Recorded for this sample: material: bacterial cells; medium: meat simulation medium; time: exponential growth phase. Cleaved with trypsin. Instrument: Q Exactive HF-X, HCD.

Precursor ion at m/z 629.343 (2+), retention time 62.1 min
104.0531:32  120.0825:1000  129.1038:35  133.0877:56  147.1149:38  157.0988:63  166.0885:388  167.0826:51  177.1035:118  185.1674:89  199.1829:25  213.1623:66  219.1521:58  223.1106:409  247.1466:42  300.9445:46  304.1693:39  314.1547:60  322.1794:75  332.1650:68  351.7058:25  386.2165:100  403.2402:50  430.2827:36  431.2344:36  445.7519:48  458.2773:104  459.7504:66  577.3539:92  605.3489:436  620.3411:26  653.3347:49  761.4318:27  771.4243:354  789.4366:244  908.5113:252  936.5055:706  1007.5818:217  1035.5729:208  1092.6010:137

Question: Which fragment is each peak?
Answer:
m/z 166.09: y1 +F
m/z 223.11: y2 +G
m/z 322.18: y3 +V
m/z 653.33: y6 +PSF
m/z 458.28: b4
m/z 605.35: b5 +F
m/z 351.71: b6^2 +P
m/z 789.44: b7 +S
m/z 936.51: b8 +F
m/z 1035.57: b9 +V
m/z 1092.60: b10 +G
m/z 304.17: y3-H2O
m/z 771.42: b7-H2O
m/z 386.22: b7-H2O^2
m/z 459.75: b8-H2O^2
m/z 430.28: a4
m/z 577.35: a5
m/z 908.51: a8
m/z 1007.58: a9
m/z 620.34: p-H2O^2
m/z 129.10: internal VG-CO
m/z 157.10: internal VG
m/z 219.15: internal FV-CO
m/z 247.15: internal FV
m/z 314.15: internal FPS-H2O
m/z 332.17: internal FPS
m/z 431.23: internal PSFV
m/z 120.08: imm(F)

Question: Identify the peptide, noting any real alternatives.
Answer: RSTIFPSFVGF (confident, 99%)

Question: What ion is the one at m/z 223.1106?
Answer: The peak at m/z 223.1106 is y2: the last 2 residues (GF), charge 1+.